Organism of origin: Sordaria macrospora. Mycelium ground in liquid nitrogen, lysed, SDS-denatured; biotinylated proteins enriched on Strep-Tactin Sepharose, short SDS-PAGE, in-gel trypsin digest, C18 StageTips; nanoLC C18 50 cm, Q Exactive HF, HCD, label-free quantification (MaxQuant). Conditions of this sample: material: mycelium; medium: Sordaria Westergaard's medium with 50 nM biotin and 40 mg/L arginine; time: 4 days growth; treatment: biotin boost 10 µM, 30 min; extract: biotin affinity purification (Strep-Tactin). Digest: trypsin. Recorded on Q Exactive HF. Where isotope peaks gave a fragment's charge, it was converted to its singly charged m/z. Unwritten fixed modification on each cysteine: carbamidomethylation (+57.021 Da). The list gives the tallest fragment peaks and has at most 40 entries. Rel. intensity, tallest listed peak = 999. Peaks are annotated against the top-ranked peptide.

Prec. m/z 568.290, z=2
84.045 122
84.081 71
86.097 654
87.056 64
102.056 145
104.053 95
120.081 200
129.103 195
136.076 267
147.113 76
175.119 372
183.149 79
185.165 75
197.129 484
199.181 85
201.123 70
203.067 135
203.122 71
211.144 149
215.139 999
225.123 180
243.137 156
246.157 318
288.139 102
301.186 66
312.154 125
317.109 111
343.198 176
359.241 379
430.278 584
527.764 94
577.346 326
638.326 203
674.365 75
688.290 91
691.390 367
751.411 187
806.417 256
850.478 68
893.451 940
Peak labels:
215.14	a2+
893.45	y8+
86.10	immonium L/I
430.28	y4+
359.24	y3+
175.12	y1+
691.39	y6+
577.35	y5+
246.16	y2+
806.42	y7+
120.08	immonium F
225.12	b2-H2O+
243.14	b2+
102.06	a1+
203.07	internal SD
312.15	b3-H2O+
84.05	immonium E-H2O
317.11	internal SDN
688.29	b6-H2O+
674.37	y6-NH3+
201.12	internal LS
87.06	immonium N
Matches:
* ELSDNFALAR, almost certain, 99%
Modifications: none | Monoisotopic mass: 1134.5669 Da | Share of listed intensity explained: 72% | Backbone bonds with an ion: 8 of 9 | Source protein: Pentafunctional AROM polypeptide (SMACR_02366, A0A8S8ZL03) | Species: Sordaria macrospora